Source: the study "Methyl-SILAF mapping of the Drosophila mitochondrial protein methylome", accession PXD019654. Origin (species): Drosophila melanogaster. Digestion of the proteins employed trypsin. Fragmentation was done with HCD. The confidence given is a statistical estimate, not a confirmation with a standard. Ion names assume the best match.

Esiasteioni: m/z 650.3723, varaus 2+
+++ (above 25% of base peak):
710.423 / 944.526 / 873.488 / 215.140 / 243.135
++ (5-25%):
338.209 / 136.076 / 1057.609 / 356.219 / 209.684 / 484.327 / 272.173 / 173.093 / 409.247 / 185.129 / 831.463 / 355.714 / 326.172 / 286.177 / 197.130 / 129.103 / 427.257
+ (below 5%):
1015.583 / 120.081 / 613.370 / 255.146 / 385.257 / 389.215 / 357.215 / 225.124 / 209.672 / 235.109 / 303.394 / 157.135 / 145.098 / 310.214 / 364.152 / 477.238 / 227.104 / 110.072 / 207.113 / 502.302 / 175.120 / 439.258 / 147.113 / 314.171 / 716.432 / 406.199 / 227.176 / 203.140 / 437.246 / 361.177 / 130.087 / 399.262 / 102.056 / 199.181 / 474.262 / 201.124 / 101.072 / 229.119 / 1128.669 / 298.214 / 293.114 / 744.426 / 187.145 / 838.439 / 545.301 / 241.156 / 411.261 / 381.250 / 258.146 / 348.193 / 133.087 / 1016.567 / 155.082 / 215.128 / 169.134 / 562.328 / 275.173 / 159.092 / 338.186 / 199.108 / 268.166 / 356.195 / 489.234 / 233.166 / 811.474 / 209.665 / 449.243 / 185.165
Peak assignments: y1 175.120, y2 272.173, y3 385.257, y4 484.327, y5 613.370, y6 710.423, y6²⁺ 355.714, y7 873.488, y7²⁺ 437.246, y8 944.526, y9 1057.609, b2 243.135, b3 356.219, b4 427.257, y2-NH3 255.146, b2-H2O 225.124, b3-H2O 338.209, b4-H2O 409.247, a1 102.056, a2 215.140, a4 399.262, LA-CO internal 157.135, LA internal 185.129, PE-CO internal 199.108, LL-CO internal 199.181, EV-CO internal 201.124, AY-CO internal 207.113, PE internal 227.104, LL internal 227.176, EV internal 229.119, AY internal 235.109, LLA internal 298.214, VIP internal 310.214, PEV internal 326.172, LAY internal 348.193, PEVI internal 439.258, YPEV internal 489.234, Imm-Y 136.076
Assignment: ELLAYPEVIPR
Match confidence: 99%
Could also be: none
Modified residues: none
Monoisotopic mass: 1298.7234 Da
From protein: Complex I assembly factor Egm, mitochondrial (Egm, Q5U117)
Position in protein: 81-91
Order taken from the database: E1-L2
Further peaks fit a co-eluting peptide: TALAIDTIINQK/2 at m/z 650.88, with y1 147.113, b2 173.093, y2 275.173, b3 286.177, b4 357.215, y3 389.215, y4 502.302, y6 716.432, y7 831.463, y9 1015.583, y10 1128.669